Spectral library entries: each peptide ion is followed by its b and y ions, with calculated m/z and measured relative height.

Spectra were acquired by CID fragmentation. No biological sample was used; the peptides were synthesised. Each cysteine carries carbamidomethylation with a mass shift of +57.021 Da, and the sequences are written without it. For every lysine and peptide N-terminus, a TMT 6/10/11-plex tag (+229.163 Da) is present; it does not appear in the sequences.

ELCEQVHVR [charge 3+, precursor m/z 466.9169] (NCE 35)
175.119, 14 (y1)
206.127, 14 (y3(2+))
255.661, 8 (y4(2+))
274.187, 23 (y2)
319.690, 3 (y5(2+))
359.213, 17 (b1)
384.212, 5 (y6(2+))
411.246, 100 (y3)
472.297, 47 (b2)
510.315, 71 (y4)
520.769, 13 (y8(2+))
563.282, 33 (b7(2+))
612.816, 15 (b8(2+))
632.328, 52 (b3)
638.373, 29 (y5)
761.370, 29 (b4)
767.416, 12 (y6)
889.429, 22 (b5)
988.497, 12 (b6)

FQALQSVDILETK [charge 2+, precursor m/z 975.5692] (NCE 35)
376.276, 20 (y1)
377.239, 23 (b1)
477.323, 59 (y2)
505.297, 48 (b2)
576.334, 58 (b3)
606.366, 33 (y3)
689.418, 55 (b4)
719.450, 44 (y4)
817.477, 63 (b5)
832.534, 94 (y5)
904.509, 29 (b6)
947.561, 49 (y6)
1003.577, 17 (b7)
1046.630, 27 (y7)
1118.604, 100 (b8)
1133.661, 70 (y8)
1231.688, 34 (b9)
1261.720, 29 (y9)
1344.772, 24 (b10)
1374.804, 30 (y10)
1445.841, 24 (y11)
1473.815, 28 (b11)
1573.900, 13 (y12)
1574.863, 16 (b12)

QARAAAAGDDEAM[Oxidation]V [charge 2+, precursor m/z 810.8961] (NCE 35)
521.286, 71 (b9(2+))
578.799, 100 (b10(2+))
643.320, 38 (b11(2+))
678.839, 62 (b12(2+))
727.441, 10 (b5)
752.277, 62 (y7)
798.478, 10 (b6)
869.515, 10 (b7)
1041.564, 14 (b9)
1156.591, 10 (b10)
1356.671, 10 (b12)

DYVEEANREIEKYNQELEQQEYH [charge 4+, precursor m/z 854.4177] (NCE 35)
319.140, 3 (y2)
345.197, 1 (b1)
508.260, 1 (b2)
603.801, 1 (b8(2+))
607.329, 1 (b3)
645.679, 2 (b12(3+))
668.323, 2 (b9(2+))
700.033, 2 (b13(3+))
724.865, 1 (b10(2+))
736.371, 5 (b4)
737.025, 1 (y15(3+))
738.048, 6 (b14(3+))
780.734, 7 (b15(3+))
789.386, 5 (b11(2+))
823.748, 19 (b16(3+))
833.342, 2 (y6)
861.443, 7 (b17(3+))
865.414, 3 (b5)
893.766, 6 (y19(3+))
904.457, 25 (b18(3+))
919.450, 2 (y12(2+))
946.427, 2 (y7)
947.143, 19 (b19(3+))
968.015, 1 (b12(2+))
983.971, 2 (y13(2+))
989.829, 26 (b20(3+))
1024.158, 13 (y22(3+))
1032.844, 100 (b21(3+))
1040.513, 1 (y14(2+))
1049.547, 1 (b13(2+))
1075.469, 1 (y8)
1087.198, 82 (b22(3+))
1356.182, 2 (b18(2+))

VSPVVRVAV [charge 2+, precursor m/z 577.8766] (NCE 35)
189.123, 2 (y2)
288.192, 1 (y3)
329.239, 1 (b1)
370.245, 5 (y7(2+))
416.271, 46 (b2)
434.284, 79 (b6(2+))
444.293, 7 (y4)
483.819, 18 (b7(2+))
513.323, 2 (b3)
519.337, 17 (b8(2+))
543.361, 3 (y5)
612.392, 51 (b4)
642.430, 2 (y6)
711.460, 18 (b5)
739.482, 100 (y7)
826.515, 2 (y8)